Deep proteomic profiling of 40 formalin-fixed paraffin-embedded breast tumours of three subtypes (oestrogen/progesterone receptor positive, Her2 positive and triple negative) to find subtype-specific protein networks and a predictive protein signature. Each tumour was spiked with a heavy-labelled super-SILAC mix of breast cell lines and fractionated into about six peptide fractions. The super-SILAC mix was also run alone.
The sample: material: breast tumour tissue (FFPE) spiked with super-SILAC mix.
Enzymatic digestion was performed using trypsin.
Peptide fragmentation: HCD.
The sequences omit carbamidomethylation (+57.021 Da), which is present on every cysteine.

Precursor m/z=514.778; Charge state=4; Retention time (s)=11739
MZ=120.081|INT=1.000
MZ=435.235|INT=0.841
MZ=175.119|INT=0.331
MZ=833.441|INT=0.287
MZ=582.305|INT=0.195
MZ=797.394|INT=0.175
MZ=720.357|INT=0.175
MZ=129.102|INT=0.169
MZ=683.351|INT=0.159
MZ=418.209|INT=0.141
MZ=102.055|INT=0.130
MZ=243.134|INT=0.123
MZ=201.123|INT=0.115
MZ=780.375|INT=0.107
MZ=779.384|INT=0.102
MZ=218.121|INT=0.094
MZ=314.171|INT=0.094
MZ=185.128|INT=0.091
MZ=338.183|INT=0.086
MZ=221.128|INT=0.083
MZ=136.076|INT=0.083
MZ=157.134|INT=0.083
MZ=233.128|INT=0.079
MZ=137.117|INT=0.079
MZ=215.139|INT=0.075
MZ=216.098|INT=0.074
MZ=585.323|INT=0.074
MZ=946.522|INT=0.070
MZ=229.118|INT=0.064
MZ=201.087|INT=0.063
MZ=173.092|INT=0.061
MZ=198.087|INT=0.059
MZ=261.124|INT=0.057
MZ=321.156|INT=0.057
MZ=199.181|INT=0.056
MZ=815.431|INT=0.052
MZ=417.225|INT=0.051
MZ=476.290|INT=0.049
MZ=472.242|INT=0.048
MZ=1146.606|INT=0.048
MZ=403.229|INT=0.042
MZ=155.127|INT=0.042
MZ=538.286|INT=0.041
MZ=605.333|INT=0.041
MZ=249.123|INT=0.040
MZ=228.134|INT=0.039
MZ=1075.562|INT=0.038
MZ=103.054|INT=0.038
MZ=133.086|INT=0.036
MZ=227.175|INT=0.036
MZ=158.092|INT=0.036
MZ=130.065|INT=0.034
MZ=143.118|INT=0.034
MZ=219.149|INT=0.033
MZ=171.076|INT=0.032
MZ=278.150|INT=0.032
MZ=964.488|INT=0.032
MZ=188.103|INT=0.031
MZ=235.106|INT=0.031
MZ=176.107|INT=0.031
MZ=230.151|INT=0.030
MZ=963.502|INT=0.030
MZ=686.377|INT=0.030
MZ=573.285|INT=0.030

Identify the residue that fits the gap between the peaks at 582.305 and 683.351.
The spacing comes out at 101.046. That corresponds to threonine (T), residue mass 101.048.

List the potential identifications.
{"FTKVEDIIEAINTFPYR": 0.99}

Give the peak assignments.
120.081 imm F, 435.235 y3, 175.119 y1, 833.441 b7, 582.305 y4, 797.394 y6, 720.357 b6, 683.351 y5, 418.209 y3-NH3, 102.055 imm E, 243.134 internal IE, 201.123 internal VE-CO, 780.375 y6-NH3, 779.384 y6-H2O, 218.121 y3++, 314.171 internal IEA, 185.128 internal AI, 338.183 y2, 221.128 a2, 136.076 imm Y, 157.134 internal AI-CO, 233.128 internal PY-CO, 215.139 internal IE-CO, 216.098 internal NT, 946.522 b8, 229.118 internal VE, 201.087 internal EA, 173.092 internal EA-CO, 198.087 internal NT-H2O, 261.124 internal PY, 321.156 y2-NH3, 199.181 internal II-CO, 815.431 b7-H2O, 417.225 b7++, 476.290 b4, 472.242 internal KVED, 1146.606 b10, 538.286 b9++, 605.333 b5, 249.123 b2, 228.134 internal IN, 1075.562 b9, 227.175 internal II, 158.092 y1-NH3, 964.488 y8-NH3, 188.103 internal NT-CO, 230.151 internal TK, 963.502 y8-H2O

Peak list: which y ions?
y1, y2, y3, y4, y5 and y6.

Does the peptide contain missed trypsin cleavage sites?
Count: 1. Location: after K3.